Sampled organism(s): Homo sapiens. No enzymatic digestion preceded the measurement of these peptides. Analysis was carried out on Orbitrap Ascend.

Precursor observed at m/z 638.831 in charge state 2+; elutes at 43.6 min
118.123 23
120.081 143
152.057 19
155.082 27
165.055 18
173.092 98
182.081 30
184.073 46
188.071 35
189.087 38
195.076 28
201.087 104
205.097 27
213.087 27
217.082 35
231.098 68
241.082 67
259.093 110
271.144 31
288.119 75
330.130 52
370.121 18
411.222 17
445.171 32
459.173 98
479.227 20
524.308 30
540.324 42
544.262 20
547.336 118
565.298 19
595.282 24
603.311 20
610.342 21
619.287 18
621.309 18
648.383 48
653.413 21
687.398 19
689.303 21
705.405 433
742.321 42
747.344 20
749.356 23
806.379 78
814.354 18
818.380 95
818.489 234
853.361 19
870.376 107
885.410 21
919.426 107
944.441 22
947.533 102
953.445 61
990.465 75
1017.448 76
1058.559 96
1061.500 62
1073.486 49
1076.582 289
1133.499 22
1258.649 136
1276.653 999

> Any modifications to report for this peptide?
No, nothing to report.

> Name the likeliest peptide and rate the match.
AEEEIGTPRKF (confidence 99%)

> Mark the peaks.
- 120.081: imm F
- 173.092: a2
- 201.087: b2
- 330.130: b3
- 459.173: b4
- 547.336: y4
- 603.311: y10 2+
- 648.383: y5
- 687.398: y6-H2O
- 705.405: y6
- 818.489: y7
- 947.533: y8
- 1058.559: y9-H2O
- 1076.582: y9
- 1276.653: precursor
Likely also present: SEAATAQREEW (2+), giving y1 205.097, b2 217.082, b3 288.119, y4 619.287, y5 747.344, y6 818.380, y7 919.426, b9 944.441, y8 990.465, y9 1061.500, b10 1073.486